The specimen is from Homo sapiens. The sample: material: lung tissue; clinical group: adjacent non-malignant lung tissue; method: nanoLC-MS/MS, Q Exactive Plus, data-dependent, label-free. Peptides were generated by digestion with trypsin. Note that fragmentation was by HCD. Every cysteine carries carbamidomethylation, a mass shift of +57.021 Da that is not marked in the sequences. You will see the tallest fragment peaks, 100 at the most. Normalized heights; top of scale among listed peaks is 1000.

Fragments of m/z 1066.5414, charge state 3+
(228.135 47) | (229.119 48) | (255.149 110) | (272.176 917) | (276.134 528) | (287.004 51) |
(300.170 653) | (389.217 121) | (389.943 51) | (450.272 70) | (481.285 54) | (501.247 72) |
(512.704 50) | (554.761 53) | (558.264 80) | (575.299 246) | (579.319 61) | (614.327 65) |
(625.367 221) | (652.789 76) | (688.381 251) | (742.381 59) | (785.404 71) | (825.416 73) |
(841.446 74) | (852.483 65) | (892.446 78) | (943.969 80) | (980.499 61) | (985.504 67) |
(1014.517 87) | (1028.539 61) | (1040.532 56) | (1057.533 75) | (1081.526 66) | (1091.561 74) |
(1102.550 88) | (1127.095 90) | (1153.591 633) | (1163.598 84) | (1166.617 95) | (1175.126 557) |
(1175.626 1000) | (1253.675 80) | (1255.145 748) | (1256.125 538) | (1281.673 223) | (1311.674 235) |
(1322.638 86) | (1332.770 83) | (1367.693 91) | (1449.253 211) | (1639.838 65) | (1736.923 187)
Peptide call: WIFQICPATETIVENLKPNTVYEFGVK via the M+1 peak
Confidence: strong
PTMs: only the fixed ones; Molecular formula: C149H226N34O42S; Share of listed intensity explained: 71%; Bond coverage: 12 of 26; Residues whose order the peaks leave open: W1-I2, F3-Q4, P7-T9, E10-I12, V13-L16, P18-T20, F24-K27
Peaks accounted for:
  228.135 int NL
  229.119 int VE
  272.176 a2
  276.134 int FQ
  300.170 b2
  389.217 int IFQ
  450.272 y4
  558.264 b4-NH3
  575.299 b4
  579.319 y5
  688.381 b5
  742.381 y6
  841.446 y7
  1040.532 y18^2+
  1153.591 y10
  1166.617 y21-NH3^2+
  1175.126 y21^2+
  1175.626 y21^2+ iso1
  1255.145 y22^2+
  1281.673 y11
  1311.674 y23^2+
  1449.253 y25^2+
  1736.923 y15